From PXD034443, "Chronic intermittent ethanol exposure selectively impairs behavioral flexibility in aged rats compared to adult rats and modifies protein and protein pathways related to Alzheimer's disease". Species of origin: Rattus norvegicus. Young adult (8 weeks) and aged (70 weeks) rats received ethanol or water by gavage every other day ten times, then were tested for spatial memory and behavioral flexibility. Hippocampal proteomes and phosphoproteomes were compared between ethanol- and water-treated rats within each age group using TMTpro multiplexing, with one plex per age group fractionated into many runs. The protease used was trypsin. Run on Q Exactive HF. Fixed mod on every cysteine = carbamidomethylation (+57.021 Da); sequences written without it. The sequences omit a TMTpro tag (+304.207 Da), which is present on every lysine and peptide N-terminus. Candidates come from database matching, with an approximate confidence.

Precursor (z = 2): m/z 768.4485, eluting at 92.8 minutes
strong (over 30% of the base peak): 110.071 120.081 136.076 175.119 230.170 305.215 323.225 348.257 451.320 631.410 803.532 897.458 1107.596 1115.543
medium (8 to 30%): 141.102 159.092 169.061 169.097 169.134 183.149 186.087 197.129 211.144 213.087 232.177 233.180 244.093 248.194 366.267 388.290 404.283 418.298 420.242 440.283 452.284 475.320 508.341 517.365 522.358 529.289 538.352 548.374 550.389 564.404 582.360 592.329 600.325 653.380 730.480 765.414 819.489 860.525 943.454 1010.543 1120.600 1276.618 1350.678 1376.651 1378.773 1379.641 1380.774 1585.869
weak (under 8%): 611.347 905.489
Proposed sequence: GLGVFFCK, probability 0.95
PTMs: only the fixed ones; Precursor error: -0.2 ppm; Intensity explained: 19%; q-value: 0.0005; Precursor neutral mass: 1534.882 Da
Fragment annotation:
immonium F: 120.081
whole tag: 305.215
y1: 451.320
b2: 475.320
y2: 611.347
b4: 631.410
y4: 905.489